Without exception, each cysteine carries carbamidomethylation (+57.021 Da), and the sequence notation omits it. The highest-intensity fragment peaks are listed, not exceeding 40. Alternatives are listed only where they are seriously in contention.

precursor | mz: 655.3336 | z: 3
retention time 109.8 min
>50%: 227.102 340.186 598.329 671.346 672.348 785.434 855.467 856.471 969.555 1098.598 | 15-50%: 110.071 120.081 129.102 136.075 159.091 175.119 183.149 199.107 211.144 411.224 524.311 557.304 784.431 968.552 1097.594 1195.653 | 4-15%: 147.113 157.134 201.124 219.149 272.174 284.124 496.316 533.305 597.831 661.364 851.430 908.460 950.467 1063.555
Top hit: WLSTSIPEAQW(kyn)QSSLAR
Probability correct: 30%
Other contenders: W(kyn)LSTSIPEAQWQSSLAR 10%
Too few site-determining ions to place the modification firmly.
Observed mass: 1962.979 Da
Fragment assignments for the first candidate: 159.091 -> W immonium, 175.119 -> y1, 272.174 -> a2, 533.305 -> y5, 661.364 -> y6, 851.430 -> y7

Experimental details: Species: Mus musculus. Proteolytic enzyme: trypsin. Mass spectrometer: Orbitrap Exploris 480. Fragmentation method: HCD.